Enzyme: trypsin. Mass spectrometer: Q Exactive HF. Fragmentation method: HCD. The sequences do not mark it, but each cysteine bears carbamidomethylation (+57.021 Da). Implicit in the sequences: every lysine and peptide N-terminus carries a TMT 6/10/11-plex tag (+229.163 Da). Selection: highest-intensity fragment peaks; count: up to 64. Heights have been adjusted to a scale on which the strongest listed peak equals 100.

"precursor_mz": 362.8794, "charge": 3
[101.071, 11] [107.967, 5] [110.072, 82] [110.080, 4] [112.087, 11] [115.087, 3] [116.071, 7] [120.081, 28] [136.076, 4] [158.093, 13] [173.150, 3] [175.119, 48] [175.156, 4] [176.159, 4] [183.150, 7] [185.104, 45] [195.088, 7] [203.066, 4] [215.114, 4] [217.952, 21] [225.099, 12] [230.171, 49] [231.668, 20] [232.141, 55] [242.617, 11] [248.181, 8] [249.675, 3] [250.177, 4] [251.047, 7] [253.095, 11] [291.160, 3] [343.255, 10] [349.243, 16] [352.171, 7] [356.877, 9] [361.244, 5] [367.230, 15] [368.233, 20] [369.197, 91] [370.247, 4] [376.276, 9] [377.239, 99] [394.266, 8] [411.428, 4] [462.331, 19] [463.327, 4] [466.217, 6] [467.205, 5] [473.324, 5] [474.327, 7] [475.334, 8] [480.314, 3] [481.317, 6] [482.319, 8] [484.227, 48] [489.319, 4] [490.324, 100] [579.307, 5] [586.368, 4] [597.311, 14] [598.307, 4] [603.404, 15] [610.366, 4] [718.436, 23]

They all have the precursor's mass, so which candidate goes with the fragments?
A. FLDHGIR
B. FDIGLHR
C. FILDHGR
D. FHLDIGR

C, i.e. FILDHGR. Compare the matched b and y ions: 4 for A, 2 for B, 11 for C and 3 for D.

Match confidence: 0.99
Marked peaks:
  175.119 y1 +R
  232.141 y2 +G
  369.197 y3 +H
  185.104 y3^2
  484.227 y4 +D
  242.617 y4^2
  597.311 y5 +L
  377.239 b1 +F
  490.324 b2 +I
  603.404 b3 +L
  718.436 b4 +D
  158.093 y1-NH3
  215.114 y2-NH3
  352.171 y3-NH3
  466.217 y4-H2O
  467.205 y4-NH3
  579.307 y5-H2O
  349.243 a1
  462.331 a2
  356.877 precursor-H2O^3
  195.088 internal HG
  225.099 internal DH-CO
  253.095 internal DH
  110.072 imm H
  112.087 imm R-NH3
  120.081 imm F
  230.171 intact tag